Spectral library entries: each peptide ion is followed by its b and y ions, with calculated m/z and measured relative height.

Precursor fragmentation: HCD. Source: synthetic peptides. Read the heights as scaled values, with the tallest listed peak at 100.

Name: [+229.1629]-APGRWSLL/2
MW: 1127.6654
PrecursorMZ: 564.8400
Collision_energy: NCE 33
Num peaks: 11
132.102 10 y1
245.186 22 y2
306.195 5 b4++
332.218 2 y3
399.235 15 b5++
442.751 86 b6++
499.293 100 b7++
611.383 5 b4
797.462 10 b5
884.494 19 b6
997.578 5 b7

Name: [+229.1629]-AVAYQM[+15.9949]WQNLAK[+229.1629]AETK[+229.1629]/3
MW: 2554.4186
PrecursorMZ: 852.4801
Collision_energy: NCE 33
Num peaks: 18
301.207 83 b1
376.276 67 y1
400.276 100 b2
471.313 83 b3
477.323 67 y2
517.834 33 y5++
553.353 50 y6++
606.366 67 y3
609.895 33 y7++
634.376 50 b4
666.916 33 y8++
677.403 67 y4
730.945 33 y9++
762.435 67 b5
823.985 67 y10++
909.470 17 b6
1034.661 17 y5
1105.698 33 y6

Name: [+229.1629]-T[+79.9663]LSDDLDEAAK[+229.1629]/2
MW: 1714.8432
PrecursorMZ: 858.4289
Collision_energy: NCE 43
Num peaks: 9
376.276 100 y1
411.184 12 b1
447.313 27 y2
518.350 22 y3
647.393 25 y4
762.419 11 y5
875.504 10 y6
1192.589 3 y9
1305.674 2 y10

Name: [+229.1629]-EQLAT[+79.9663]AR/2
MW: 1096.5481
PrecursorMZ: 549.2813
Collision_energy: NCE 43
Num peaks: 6
175.119 100 y1
246.156 32 y2
359.213 30 b1
487.271 63 b2
600.355 44 b3
671.393 22 b4

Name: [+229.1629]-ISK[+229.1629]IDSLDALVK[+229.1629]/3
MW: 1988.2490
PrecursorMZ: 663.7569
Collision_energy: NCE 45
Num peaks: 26
343.254 28 b1
376.276 73 y1
394.276 14 b3++
430.286 16 b2
450.818 6 b4++
475.344 41 y2
508.331 79 b5++
551.847 15 b6++
588.428 18 y3
608.389 6 b7++
659.465 32 y4
665.903 100 b8++
701.421 25 b9++
757.963 3 b10++
774.492 13 y5
787.544 7 b3
824.008 2 y11++
887.576 4 y6
900.628 3 b4
974.608 11 y7
1015.655 12 b5
1089.635 6 y8
1102.687 4 b6
1202.719 4 y9
1330.798 13 b8
1401.835 4 b9

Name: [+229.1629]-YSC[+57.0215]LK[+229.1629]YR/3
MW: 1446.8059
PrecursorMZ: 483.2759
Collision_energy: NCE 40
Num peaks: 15
175.119 100 y1
338.182 16 y2
348.224 3 y3++
393.234 31 b1
404.766 6 y4++
480.266 37 b2
484.781 6 y5++
528.297 30 y6++
555.823 57 b5++
640.296 59 b3
695.440 5 y3
753.380 21 b4
808.524 1 y4
968.555 4 y5
1055.587 13 y6

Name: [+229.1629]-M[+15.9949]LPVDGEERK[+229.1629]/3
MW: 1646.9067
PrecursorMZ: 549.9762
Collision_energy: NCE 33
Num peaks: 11
266.692 9 y2++
331.213 35 y3++
376.276 7 y1
377.206 4 b1
424.245 100 y5++
481.759 1 y6++
490.290 6 b2
579.819 9 y8++
636.361 5 y9++
801.438 7 b5
987.502 2 b7

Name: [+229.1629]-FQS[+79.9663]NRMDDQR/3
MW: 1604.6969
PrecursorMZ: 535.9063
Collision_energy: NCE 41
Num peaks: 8
175.119 39 y1
303.178 100 y2
377.239 17 b1
418.204 9 y3
505.297 6 b2
533.231 6 y4
664.272 7 y5
934.416 3 y7

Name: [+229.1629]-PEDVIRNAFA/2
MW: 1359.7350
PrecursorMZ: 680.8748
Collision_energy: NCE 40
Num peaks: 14
237.123 17 y2
456.266 20 b2
470.277 21 b6++
527.298 14 b7++
562.817 8 b8++
571.292 100 b3
578.305 10 y5
636.351 8 b9++
670.361 73 b4
691.389 7 y6
783.445 32 b5
790.457 59 y7
905.484 16 y8
1034.526 7 y9

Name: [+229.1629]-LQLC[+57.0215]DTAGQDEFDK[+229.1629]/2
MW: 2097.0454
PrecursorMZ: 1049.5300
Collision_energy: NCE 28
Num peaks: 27
343.254 29 b1
376.276 100 y1
471.313 30 b2
491.303 11 y2
584.397 19 b3
638.371 13 y3
744.428 8 b4
767.414 28 y4
859.455 42 b5
878.406 1 y13++
882.441 7 y5
960.502 8 b6
1010.499 3 y6
1031.539 11 b7
1067.521 14 y7
1088.561 4 b8
1138.558 7 y8
1216.619 3 b9
1239.605 20 y9
1331.646 11 b10
1354.632 4 y10
1460.689 3 b11
1514.663 4 y11
1607.757 2 b12
1627.747 3 y12
1722.784 8 b13
1755.806 2 y13

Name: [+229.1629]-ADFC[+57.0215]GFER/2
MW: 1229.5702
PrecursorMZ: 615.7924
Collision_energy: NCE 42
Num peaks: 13
175.119 100 y1
301.207 20 b1
304.162 8 y2
416.234 83 b2
451.230 3 y3
508.251 8 y4
563.303 16 b3
668.282 5 y5
723.333 15 b4
780.355 26 b5
815.350 31 y6
927.423 3 b6
930.377 5 y7

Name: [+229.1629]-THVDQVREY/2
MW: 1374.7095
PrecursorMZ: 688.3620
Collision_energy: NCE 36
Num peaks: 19
182.081 3 y1
331.218 29 b1
341.690 19 b4++
405.719 44 b5++
455.253 8 b6++
467.225 10 y3
468.277 35 b2
523.257 7 y8++
533.304 30 b7++
566.293 8 y4
567.345 23 b3
597.825 14 b8++
682.372 86 b4
694.352 100 y5
809.379 32 y6
810.431 25 b5
908.447 39 y7
909.499 18 b6
1045.506 49 y8

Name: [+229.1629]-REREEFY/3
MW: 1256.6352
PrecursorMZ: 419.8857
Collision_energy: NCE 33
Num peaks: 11
182.081 95 y1
193.639 8 b1++
258.161 49 b2++
329.150 15 y2
336.211 26 b3++
386.271 3 b1
400.732 26 b4++
465.254 100 b5++
538.788 26 b6++
743.336 5 y5
872.378 3 y6

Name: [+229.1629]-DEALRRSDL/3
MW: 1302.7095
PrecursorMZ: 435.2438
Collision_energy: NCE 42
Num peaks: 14
132.102 12 y1
247.129 4 y2
323.685 3 y5++
345.197 99 b1
407.735 9 b5++
415.746 7 y7++
474.240 100 b2
480.267 9 y8++
485.785 3 b6++
490.262 8 y4
529.301 2 b7++
545.277 43 b3
658.361 7 b4
814.462 3 b5